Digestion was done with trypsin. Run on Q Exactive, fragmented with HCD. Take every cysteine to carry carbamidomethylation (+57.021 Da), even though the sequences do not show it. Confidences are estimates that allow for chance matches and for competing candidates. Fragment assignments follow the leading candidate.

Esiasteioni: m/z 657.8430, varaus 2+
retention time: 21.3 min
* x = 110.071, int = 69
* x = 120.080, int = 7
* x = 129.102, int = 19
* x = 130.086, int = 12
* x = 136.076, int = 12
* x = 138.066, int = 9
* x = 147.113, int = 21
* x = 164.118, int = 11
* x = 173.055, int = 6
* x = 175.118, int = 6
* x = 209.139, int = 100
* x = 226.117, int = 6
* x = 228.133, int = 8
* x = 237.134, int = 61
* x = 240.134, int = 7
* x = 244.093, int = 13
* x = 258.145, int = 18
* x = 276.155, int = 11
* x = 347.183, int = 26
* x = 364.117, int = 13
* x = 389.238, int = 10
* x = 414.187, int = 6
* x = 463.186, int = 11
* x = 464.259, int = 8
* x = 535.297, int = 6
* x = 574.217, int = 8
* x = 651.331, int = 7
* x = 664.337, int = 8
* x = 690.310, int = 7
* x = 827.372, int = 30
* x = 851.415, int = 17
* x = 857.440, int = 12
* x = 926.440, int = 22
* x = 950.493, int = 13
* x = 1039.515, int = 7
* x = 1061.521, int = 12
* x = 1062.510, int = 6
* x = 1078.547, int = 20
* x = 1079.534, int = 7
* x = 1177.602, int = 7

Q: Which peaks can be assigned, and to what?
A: 110.071: imm H, 129.102: y1-H2O+, 130.086: y1-NH3+, 147.113: y1+, 209.139: a2+, 228.133: int. VQ, 237.134: b2+, 258.145: y2-H2O+, 276.155: y2+, 347.183: b3-H2O+, 364.117: int. AEM[Dioxidation], 389.238: y3+, 414.187: b7++, 463.186: int. VAEM[Dioxidation], 464.259: b4+, 535.297: b5+, 651.331: y5+, 664.337: b6+, 827.372: b7+, 851.415: y7+, 926.440: b8+, 950.493: y8+, 1039.515: b9+, 1061.521: y9-NH3+, 1078.547: y9+, 1177.602: y10+

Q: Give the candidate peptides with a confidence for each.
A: HVQVAEM[Dioxidation]VIEK
Certainty: strong

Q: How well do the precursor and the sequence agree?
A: By calculation the m/z is 657.8397, which means an error of +4.9 ppm.

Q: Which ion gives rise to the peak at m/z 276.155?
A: The signal at m/z 276.155 is annotated y2+: the last 2 residues (EK), charge 1+.